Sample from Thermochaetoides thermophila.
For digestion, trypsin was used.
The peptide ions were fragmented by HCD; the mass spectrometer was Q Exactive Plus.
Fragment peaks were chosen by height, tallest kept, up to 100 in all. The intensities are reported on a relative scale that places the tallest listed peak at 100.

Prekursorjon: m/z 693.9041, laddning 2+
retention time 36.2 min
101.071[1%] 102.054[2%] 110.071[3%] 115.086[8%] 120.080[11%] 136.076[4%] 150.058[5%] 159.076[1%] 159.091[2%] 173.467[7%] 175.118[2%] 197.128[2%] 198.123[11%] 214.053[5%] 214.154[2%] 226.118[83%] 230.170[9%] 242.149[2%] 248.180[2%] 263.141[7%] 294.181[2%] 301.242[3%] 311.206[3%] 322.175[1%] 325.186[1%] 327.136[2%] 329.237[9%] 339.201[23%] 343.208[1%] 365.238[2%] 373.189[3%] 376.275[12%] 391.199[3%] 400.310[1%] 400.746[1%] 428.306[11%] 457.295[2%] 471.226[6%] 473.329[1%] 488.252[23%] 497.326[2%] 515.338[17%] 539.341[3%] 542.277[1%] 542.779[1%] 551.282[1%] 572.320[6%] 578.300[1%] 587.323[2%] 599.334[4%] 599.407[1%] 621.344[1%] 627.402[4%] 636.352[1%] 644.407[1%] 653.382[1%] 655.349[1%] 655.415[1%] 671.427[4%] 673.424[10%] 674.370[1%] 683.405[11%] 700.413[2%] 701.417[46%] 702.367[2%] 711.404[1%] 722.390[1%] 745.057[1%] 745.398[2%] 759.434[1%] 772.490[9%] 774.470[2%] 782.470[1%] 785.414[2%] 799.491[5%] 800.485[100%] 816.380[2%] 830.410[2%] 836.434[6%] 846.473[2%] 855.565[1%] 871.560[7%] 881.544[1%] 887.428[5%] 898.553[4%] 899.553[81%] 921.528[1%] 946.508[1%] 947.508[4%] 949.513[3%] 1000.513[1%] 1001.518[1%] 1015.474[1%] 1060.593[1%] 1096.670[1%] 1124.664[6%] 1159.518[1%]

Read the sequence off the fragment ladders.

For the precursor at m/z 693.9041 in charge state 2+, the neutral mass is 1385.794 Da.

Beginning at water plus a proton (19.018), read the y ions from the C-terminus:
y1 150.058: +131.040 = M
y2 263.141: +113.083 = L/I
y3 391.199: +128.058 = Q
y4 488.252: +97.053 = P
y5 587.323: +99.071 = V
Going from the last y ion to the whole peptide (MH+): 799.48 = residues left unassigned

b-ion series, N-terminus onward, starting at 1.007 (a proton):
b1 329.237: +328.230 = V with the terminal +229.16
b2 428.306: +99.069 = V
b3 515.338: +87.032 = S
b4 701.417: +186.079 = W
b5 800.485: +99.068 = V
b6 899.553: +99.068 = V
b8 1124.664: +225.111 = a mass that would fit P + Q
Last b -> MH+ - H2O (whole peptide): 244.13 = a mass that would fit F + P, or L/I + M

The matching sequence is (+229.16)-VVSWVVPQIM, which has a calculated mass of 1385.794 Da. These steps cannot tell L from I.

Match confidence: 0.99
Assignments:
m/z 101.071: imm(Q)
m/z 150.058: y1
m/z 159.091: imm(W)
m/z 197.128: int. VP
m/z 198.123: int. PQ-CO
m/z 214.154: int. QI-CO
m/z 226.118: int. PQ
m/z 230.170: intact tag
m/z 242.149: int. QI
m/z 263.141: y2
m/z 301.242: a1
m/z 325.186: int. VPQ
m/z 329.237: b1
m/z 339.201: int. PQI
m/z 373.189: y3-H2O
m/z 391.199: y3
m/z 400.310: a2
m/z 428.306: b2
m/z 471.226: y4-NH3
m/z 488.252: y4
m/z 497.326: b3-H2O
m/z 515.338: b3
m/z 587.323: y5
m/z 673.424: a4
m/z 683.405: b4-H2O
m/z 701.417: b4
m/z 772.490: a5
m/z 782.470: b5-H2O
m/z 800.485: b5
m/z 871.560: a6
m/z 881.544: b6-H2O
m/z 899.553: b6
m/z 1096.670: a8
m/z 1124.664: b8